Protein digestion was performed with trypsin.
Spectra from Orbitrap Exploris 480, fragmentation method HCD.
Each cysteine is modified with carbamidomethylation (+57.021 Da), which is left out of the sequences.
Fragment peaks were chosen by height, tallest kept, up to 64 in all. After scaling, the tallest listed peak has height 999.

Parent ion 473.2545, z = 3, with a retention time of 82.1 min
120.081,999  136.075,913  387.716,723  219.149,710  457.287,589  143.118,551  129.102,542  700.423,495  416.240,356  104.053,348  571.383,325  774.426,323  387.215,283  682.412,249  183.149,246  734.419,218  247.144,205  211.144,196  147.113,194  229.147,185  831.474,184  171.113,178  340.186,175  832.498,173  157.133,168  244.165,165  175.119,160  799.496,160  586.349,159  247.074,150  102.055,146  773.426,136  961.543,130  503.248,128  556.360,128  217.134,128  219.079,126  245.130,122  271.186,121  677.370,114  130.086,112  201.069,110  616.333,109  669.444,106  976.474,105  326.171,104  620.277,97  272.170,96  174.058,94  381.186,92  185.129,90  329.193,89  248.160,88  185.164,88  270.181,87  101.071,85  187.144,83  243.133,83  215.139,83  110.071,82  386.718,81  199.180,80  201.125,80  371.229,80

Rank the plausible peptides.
{"MDPLEYLVPGRK": 0.99}

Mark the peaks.
102.055 = Imm-E, 104.053 = Imm-M, 129.102 = y1-H2O, 130.086 = y1-NH3, 136.075 = Imm-Y, 147.113 = y1, 219.079 = a2, 229.147 = y4 2+, 247.074 = b2, 326.171 = int DPL, 340.186 = int PLE, 457.287 = y4, 503.248 = int PLEY, 556.360 = y5, 586.349 = y10 2+, 616.333 = int PLEYL, 669.444 = y6, 832.498 = y7, 961.543 = y8